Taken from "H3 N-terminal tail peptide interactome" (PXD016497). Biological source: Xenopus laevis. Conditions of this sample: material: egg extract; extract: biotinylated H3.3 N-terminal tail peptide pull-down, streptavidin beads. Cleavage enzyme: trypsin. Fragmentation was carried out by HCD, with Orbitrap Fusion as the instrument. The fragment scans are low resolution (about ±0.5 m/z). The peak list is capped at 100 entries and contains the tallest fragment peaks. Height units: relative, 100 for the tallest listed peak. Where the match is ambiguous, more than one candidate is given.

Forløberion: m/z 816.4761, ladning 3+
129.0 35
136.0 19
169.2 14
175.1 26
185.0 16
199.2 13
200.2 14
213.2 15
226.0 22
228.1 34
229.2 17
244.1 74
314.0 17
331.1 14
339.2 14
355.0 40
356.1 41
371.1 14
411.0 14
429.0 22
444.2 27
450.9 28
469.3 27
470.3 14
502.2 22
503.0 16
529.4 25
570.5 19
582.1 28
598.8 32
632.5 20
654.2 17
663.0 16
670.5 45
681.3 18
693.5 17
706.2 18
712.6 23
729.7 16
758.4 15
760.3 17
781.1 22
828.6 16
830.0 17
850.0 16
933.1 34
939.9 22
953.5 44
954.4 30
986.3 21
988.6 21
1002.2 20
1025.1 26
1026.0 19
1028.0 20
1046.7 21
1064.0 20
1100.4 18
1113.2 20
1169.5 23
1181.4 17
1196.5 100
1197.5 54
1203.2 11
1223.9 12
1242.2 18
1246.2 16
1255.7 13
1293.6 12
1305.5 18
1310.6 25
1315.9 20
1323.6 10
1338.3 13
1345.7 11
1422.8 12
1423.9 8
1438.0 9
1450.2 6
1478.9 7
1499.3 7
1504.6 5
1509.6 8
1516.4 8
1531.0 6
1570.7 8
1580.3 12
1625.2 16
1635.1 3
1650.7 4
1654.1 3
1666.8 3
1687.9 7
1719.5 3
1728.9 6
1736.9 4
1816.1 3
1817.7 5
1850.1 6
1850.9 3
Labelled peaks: 244.1 (y2), 758.4 (y7), 986.3 (y9), 1196.5 (y11), 598.8 (y11++), 1422.8 (y13), 933.1 (y17++), 1046.7 (y19++), 228.1 (b2), 356.1 (b3), 129.0 (y1-H2O), 226.0 (y2-H2O), 200.2 (a2), 582.1 (b5 or y5-H2O), 1197.5 (y11 isotope), 1423.9 (y13 isotope)
Peptide matches:
- VQQILISDQLIPLIDASLKDPK 90%
Modified residues: none; Molecular formula: C111H191N27O34; Calculated monoisotopic mass: 2446.4047 Da; Share of listed intensity explained: 29%; Bond coverage: 8 of 21; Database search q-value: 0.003; Organism: Xenopus laevis; Observed mass: 2446.406 Da; Order not fixed by the main ion series: V1-Q2, I6-Q9, P12-L13, I14-D15, A16-D20, P21-K22